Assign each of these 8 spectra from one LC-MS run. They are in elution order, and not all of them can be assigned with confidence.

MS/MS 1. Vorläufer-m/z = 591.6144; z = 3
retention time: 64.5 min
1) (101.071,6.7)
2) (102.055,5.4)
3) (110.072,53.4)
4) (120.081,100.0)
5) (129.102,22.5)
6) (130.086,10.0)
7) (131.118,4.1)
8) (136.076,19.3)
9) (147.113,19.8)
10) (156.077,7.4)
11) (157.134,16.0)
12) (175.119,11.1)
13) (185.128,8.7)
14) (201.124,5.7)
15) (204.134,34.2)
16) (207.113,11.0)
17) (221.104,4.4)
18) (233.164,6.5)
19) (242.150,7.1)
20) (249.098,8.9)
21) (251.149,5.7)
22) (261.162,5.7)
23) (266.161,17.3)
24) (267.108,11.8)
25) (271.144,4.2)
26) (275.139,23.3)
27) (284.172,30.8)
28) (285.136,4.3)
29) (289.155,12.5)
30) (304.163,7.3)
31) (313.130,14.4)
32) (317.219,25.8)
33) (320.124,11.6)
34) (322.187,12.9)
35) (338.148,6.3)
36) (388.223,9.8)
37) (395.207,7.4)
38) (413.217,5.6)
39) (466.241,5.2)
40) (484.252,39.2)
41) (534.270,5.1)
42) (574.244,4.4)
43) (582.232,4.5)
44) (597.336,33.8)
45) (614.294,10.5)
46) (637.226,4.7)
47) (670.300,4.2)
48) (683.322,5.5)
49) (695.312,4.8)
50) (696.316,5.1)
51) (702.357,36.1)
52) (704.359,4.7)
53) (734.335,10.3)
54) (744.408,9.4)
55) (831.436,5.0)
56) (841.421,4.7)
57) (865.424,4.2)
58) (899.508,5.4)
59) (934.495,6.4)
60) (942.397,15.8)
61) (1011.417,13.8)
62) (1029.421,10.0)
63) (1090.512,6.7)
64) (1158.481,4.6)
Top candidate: (fo)-FLQEHGSDSFLAEHK, moderate
Ions assigned:
- y_1, 147.113
- y_2, 284.172
- y_3, 413.217
- y_3++, 207.113
- y_4, 484.252
- y_5, 597.336
- y_6, 744.408
- y_7, 831.436
- y_10, 1090.512
- y_11++, 614.294
- b_2, 289.155
- b_5, 683.322
- b_8, 942.397
- b_9, 1029.421
- y_1-H2O, 129.102
- y_1-NH3, 130.086
- y_2-H2O, 266.161
- y_3-H2O, 395.207
- y_4-H2O, 466.241
- y_12-NH3++, 670.300
- y_13-NH3++, 734.335
- b_2-H2O, 271.144
- b_9-H2O, 1011.417
- b_10-H2O, 1158.481
- a_2, 261.162
- int(LA-CO), 157.134
- int(LA), 185.128
- int(LQ), 242.150
- int(EH-H2O), 249.098
- int(EH), 267.108
- int(AEH), 338.148
- immonium Q, 101.071
- immonium E, 102.055
- immonium H, 110.072
- immonium F, 120.081

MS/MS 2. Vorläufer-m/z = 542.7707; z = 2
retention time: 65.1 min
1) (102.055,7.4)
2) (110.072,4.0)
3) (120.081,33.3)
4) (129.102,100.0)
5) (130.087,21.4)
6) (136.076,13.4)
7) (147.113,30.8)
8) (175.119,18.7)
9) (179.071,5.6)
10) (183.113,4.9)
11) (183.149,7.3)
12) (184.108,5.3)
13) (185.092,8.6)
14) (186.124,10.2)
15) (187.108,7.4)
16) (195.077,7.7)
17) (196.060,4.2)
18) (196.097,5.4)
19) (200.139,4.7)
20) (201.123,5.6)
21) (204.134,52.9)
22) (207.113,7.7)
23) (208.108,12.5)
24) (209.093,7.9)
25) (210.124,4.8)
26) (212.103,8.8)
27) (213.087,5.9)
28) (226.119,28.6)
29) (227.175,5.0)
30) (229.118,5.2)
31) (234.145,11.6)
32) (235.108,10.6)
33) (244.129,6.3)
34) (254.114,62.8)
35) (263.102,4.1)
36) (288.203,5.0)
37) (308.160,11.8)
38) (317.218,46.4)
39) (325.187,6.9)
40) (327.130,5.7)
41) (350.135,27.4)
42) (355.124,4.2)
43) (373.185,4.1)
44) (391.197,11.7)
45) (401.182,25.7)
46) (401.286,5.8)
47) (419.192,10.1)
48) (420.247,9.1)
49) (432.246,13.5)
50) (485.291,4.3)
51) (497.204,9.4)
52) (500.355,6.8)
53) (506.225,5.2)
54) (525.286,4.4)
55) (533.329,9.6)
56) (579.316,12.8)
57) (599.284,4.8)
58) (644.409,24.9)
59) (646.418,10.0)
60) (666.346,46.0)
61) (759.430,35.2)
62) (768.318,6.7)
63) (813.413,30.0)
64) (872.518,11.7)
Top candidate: (fo)-DKFSFDLGK, strong
Ions assigned:
- y_1, 147.113
- y_2, 204.134
- y_3, 317.218
- y_4, 432.246
- y_5, 579.316
- y_6, 666.346
- y_7, 813.413
- b_3, 419.192
- b_4, 506.225
- b_6, 768.318
- y_1-H2O, 129.102
- y_1-NH3, 130.087
- y_2-H2O, 186.124
- y_2-NH3, 187.108
- b_2-H2O, 254.114
- b_3-H2O, 401.182
- a_2, 244.129
- a_3, 391.197
- int(DL-CO), 201.123
- int(FS-CO), 207.113
- int(DL), 229.118
- int(FS), 235.108
- int(FD), 263.102
- int(SFD), 350.135
- int(FSFD), 497.204
- immonium F, 120.081

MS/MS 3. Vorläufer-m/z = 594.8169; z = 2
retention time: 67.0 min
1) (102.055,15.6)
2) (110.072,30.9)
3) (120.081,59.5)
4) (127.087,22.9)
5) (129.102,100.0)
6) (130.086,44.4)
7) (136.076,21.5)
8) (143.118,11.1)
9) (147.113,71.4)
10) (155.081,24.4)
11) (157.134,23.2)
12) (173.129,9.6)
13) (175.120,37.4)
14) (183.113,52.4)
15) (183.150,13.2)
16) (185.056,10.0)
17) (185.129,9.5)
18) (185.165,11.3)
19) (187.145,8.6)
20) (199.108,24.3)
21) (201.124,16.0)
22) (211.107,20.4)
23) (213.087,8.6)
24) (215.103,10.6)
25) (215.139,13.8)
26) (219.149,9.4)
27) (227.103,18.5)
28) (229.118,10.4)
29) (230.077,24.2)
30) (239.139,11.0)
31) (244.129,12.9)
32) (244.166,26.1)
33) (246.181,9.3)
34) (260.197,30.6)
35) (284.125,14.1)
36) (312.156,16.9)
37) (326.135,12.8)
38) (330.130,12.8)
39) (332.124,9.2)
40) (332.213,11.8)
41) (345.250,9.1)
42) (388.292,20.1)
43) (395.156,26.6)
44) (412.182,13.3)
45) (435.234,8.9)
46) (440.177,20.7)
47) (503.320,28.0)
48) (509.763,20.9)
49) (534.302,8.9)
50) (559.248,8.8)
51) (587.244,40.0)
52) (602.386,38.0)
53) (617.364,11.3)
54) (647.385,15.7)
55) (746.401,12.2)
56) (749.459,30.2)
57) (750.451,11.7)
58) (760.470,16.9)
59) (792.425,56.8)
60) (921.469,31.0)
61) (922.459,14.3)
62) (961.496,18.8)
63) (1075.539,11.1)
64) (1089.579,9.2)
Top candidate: EVD(-h2o)NFVDKLK, moderate / E(-h2o)VDNFVDKLK, very weak
Too few site-determining ions to place the modification firmly.
Ions assigned (first sequence):
- y_1, 147.113
- y_2, 260.197
- y_3, 388.292
- y_4, 503.320
- y_5, 602.386
- y_6, 749.459
- b_2, 229.118
- b_3, 326.135
- b_4, 440.177
- b_5, 587.244
- y_1-H2O, 129.102
- y_1-NH3, 130.086
- b_2-H2O, 211.107
- a_1, 102.055
- a_2, 201.124
- a_4, 412.182
- a_5, 559.248
- immonium F, 120.081

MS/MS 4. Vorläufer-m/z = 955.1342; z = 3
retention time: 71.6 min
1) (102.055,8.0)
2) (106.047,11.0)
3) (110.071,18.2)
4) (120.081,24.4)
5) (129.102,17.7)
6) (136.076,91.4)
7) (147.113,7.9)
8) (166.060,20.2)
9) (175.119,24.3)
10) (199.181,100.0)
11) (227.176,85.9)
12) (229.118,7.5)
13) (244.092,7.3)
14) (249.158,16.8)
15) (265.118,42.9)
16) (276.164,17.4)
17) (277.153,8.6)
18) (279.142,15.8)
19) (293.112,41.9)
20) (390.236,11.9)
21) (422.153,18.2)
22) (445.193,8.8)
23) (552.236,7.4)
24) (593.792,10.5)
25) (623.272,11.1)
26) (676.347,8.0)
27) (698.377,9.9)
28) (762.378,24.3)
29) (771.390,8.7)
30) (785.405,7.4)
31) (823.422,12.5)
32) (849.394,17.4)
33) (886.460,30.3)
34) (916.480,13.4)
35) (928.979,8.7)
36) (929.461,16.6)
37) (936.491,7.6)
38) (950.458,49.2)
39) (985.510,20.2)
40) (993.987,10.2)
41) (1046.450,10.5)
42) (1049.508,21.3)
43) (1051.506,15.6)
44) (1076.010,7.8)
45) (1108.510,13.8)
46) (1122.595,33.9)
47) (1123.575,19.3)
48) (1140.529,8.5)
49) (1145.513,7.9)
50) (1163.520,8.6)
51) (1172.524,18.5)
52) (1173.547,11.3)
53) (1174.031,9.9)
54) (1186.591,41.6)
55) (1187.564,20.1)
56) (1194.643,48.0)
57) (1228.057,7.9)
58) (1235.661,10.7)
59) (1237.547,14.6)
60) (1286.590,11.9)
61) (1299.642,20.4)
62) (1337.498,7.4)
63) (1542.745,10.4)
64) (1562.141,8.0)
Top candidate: ILYEENDESEVEIIHVTSPM(ox)LETR via the M+1 peak, moderate / ILYEEN(deam)DESEVEIIHVTSPM(ox)LETR, very weak
The 1 Da shift has two readings: isotope or deamidation.
Ions assigned (first sequence):
- y_1, 175.119
- y_2, 276.164
- y_8, 950.458
- y_10, 1186.591
- y_10++, 593.792
- y_13++, 771.390
- y_16++, 928.979
- b_2, 227.176
- b_3, 390.236
- b_6, 762.378
- y_8-CH4SO, 886.460
- y_10-CH4SO, 1122.595
- y_12-NH3++, 698.377
- y_21-H2O++, 1228.057
- a_2, 199.181
- int(EV), 229.118
- int(EN), 244.092
- int(LY-CO), 249.158
- int(YE-CO), 265.118
- int(LY), 277.153
- int(YE), 293.112
- int(YEE), 422.153
- int(ESEV), 445.193
- immonium E, 102.055
- immonium H, 110.071
- immonium Y, 136.076

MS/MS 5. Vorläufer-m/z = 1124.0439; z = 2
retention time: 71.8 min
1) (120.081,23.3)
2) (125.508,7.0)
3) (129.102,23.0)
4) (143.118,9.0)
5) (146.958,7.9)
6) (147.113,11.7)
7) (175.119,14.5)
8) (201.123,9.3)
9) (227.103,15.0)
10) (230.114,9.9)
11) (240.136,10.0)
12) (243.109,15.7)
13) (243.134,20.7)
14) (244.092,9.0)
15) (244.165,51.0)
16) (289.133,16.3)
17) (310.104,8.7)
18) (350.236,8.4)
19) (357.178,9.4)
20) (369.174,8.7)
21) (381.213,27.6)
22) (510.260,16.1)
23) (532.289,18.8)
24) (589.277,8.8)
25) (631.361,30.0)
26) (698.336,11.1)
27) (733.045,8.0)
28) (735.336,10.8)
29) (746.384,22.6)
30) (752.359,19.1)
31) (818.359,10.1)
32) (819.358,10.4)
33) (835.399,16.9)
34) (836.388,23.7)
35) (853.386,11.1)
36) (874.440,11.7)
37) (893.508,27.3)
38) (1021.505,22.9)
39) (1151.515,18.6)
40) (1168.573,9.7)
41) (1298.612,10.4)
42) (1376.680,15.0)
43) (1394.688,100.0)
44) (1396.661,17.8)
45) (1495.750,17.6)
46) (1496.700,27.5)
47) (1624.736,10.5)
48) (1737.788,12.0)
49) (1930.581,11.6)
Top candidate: D(-h2o)GLLENQTPEFFQDVC(cam)KPK, strong
Ions assigned:
- y_1, 147.113
- y_2, 244.165
- y_4, 532.289
- y_5, 631.361
- y_6, 746.384
- y_7, 874.440
- y_8, 1021.505
- y_9, 1168.573
- y_11, 1394.688
- y_12, 1495.750
- b_4, 381.213
- b_5, 510.260
- b_7, 752.359
- y_1-H2O, 129.102
- y_11-H2O, 1376.680
- b_7-NH3, 735.336
- b_8-H2O, 835.399
- b_8-NH3, 836.388
- a_3, 240.136
- int(PE), 227.103
- int(QT), 230.114
- int(NQ), 243.109
- int(LE), 243.134
- int(EN), 244.092
- int(C(cam)K), 289.133
- int(LEN), 357.178
- immonium F, 120.081

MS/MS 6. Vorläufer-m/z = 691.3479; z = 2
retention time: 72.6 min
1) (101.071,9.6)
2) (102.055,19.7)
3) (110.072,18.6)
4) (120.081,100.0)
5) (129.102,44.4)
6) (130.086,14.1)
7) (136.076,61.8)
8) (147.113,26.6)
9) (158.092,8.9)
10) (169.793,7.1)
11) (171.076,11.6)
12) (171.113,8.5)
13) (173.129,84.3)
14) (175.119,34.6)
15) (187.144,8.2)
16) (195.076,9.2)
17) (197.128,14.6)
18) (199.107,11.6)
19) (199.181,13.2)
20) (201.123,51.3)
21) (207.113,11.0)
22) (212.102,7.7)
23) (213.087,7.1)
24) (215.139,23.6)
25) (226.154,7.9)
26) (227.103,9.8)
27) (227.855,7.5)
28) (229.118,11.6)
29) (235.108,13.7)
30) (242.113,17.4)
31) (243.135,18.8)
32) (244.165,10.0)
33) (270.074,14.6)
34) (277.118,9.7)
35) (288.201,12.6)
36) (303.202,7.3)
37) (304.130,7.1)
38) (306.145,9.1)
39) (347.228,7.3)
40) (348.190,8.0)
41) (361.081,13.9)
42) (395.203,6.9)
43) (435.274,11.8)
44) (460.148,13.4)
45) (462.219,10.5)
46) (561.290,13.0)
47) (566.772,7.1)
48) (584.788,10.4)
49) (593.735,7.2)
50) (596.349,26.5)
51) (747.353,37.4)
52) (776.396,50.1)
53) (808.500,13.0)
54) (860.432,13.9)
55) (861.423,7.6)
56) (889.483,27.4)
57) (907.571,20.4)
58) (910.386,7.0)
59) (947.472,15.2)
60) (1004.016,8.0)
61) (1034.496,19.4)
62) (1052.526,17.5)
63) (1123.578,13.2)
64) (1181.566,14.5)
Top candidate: SLFSSIGEVES(fo)AK, strong
Ions assigned:
- y_1, 147.113
- y_4, 462.219
- y_5, 561.290
- y_7, 747.353
- y_8, 860.432
- y_9, 947.472
- y_10, 1034.496
- y_11, 1181.566
- b_2, 201.123
- b_3, 348.190
- y_1-H2O, 129.102
- y_1-NH3, 130.086
- a_2, 173.129
- immonium E, 102.055
- immonium F, 120.081

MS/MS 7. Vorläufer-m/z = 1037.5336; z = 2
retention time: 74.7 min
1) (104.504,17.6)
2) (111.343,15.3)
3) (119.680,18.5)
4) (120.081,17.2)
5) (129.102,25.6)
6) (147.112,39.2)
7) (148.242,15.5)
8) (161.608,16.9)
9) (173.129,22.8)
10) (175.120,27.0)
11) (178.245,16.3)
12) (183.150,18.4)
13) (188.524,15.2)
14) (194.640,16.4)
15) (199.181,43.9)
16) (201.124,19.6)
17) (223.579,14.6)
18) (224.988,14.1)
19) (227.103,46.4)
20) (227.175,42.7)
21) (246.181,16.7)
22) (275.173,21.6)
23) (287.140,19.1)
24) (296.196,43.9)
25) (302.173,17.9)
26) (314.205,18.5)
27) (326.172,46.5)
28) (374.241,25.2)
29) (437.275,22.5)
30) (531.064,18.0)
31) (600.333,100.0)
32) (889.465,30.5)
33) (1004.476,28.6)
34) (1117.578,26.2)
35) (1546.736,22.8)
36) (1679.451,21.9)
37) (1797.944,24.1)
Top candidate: LISLTDENALS(fo)GNEELTVK, weak
Ions assigned:
- y_1, 147.112
- y_2, 246.181
- y_8, 889.465
- y_9, 1004.476
- y_10, 1117.578
- y_14, 1546.736
- b_2, 227.175
- b_3, 314.205
- y_1-H2O, 129.102
- b_3-H2O, 296.196
- a_2, 199.181
- int(SLT), 302.173

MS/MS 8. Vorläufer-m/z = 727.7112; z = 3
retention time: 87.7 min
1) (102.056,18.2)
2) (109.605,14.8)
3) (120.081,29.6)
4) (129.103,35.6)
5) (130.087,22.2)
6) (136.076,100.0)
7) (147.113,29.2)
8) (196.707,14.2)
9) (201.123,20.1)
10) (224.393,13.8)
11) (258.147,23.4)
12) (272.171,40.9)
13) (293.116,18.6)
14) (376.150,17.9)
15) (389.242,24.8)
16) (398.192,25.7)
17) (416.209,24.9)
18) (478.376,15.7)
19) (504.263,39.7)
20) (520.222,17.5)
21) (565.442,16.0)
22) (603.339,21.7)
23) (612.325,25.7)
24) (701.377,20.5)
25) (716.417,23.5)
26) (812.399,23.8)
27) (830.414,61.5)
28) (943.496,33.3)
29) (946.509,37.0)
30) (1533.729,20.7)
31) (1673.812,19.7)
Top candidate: (fo)-HHITIAEIYETELVDIEK, strong
Ions assigned:
- y_1, 147.113
- y_3, 389.242
- y_4, 504.263
- y_5, 603.339
- y_6, 716.417
- y_8, 946.509
- b_3, 416.209
- b_6, 701.377
- b_7, 830.414
- b_8, 943.496
- y_1-H2O, 129.103
- y_1-NH3, 130.087
- y_2-H2O, 258.147
- b_3-H2O, 398.192
- b_5-H2O, 612.325
- b_7-H2O, 812.399
- int(YE), 293.116
- immonium E, 102.056
- immonium Y, 136.076

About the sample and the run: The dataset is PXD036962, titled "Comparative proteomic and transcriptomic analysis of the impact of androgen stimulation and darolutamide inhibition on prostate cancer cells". Biological source: Homo sapiens. The sample: strain: VCaP; material: prostate cancer cell line. The digest was prepared with trypsin. MS instrument: Q Exactive Plus | fragmentation: HCD.